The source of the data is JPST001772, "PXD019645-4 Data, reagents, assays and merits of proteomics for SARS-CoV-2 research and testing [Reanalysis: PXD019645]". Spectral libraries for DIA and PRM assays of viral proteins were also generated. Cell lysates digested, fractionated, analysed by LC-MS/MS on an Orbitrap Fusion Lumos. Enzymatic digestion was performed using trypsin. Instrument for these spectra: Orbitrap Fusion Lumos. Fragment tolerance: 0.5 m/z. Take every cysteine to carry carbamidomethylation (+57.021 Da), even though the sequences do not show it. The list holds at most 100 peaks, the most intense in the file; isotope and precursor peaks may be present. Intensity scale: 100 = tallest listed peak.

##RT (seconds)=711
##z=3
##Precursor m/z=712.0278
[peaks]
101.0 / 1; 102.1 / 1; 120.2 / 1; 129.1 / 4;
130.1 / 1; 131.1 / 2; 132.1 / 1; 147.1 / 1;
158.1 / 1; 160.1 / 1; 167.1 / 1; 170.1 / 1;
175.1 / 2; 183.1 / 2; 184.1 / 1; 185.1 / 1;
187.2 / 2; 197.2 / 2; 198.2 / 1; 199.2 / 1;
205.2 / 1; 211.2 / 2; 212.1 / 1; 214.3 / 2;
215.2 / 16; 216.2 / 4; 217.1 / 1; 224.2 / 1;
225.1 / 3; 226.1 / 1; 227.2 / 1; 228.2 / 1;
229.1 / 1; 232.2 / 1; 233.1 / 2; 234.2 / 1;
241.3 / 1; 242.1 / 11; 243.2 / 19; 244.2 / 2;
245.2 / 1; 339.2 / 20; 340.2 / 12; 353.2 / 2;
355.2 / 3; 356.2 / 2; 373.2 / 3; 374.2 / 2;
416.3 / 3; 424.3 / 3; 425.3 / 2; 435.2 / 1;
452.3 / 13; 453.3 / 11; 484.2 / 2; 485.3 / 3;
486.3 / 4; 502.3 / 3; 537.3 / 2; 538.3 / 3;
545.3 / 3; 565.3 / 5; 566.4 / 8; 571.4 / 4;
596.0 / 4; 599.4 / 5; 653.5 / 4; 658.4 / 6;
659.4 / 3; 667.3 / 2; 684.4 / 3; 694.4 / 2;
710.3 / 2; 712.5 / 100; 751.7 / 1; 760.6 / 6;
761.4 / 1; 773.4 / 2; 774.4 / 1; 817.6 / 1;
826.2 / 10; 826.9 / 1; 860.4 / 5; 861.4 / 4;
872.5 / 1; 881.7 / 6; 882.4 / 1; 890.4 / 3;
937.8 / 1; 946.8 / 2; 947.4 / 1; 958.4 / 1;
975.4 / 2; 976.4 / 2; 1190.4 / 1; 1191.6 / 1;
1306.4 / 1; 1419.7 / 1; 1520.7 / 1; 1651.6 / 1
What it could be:
1. IELQMTLDSKDSDIEQLR [99%]
Molecular formula: C89H152N24O34S
Calculated mass: 2133.0623 Da
Mass error: -0.4 ppm
Backbone bonds with an ion: 13 of 17
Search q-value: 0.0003
Measured neutral mass: 2133.062 Da
Stretches of unproven order: I1-E2, T6-L7, S9-K10, Q16-L17
Peak assignments:
mz,ion
243.2,b2
215.2,a2
826.2,y14++
760.6,y13++
658.4,y5
860.4,y7
571.4,b10-H2O++
653.5,y11++
596.0,y10++
659.4,y5 13C
545.3,y4
890.4,y15++
225.1,b2-H2O
416.3,y3
946.8,y16++
175.1,y1
975.4,y8
773.4,y6
484.2,b4
774.4,y6 13C
158.1,y1-NH3